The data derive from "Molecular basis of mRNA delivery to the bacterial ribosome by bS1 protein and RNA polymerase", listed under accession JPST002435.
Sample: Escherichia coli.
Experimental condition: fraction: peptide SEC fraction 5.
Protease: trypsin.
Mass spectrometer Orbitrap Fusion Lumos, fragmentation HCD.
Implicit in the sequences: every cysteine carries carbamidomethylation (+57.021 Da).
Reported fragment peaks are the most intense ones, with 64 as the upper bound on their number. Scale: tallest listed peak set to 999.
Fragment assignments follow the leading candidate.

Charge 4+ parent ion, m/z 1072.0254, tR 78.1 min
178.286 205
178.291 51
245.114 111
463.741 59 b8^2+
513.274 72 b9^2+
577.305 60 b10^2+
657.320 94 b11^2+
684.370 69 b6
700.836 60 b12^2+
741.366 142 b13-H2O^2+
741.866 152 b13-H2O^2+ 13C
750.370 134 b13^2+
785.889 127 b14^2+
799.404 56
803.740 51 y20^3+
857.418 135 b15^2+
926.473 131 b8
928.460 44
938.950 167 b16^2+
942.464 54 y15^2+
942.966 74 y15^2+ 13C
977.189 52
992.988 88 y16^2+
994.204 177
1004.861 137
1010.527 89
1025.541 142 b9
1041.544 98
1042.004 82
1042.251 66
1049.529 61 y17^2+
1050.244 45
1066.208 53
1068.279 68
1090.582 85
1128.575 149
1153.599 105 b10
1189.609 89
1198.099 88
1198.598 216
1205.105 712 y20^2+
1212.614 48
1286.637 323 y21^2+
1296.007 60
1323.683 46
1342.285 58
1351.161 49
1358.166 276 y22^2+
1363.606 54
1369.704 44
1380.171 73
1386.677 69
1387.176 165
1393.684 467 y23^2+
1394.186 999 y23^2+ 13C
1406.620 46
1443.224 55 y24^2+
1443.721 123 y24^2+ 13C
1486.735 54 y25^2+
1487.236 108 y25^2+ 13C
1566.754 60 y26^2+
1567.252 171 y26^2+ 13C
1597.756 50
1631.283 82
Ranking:
  RIEDGINQVQCSVAE[+14.0157]YPE[+14.0157]AITYLLEQYDRVEAEEAR (confidence 40%)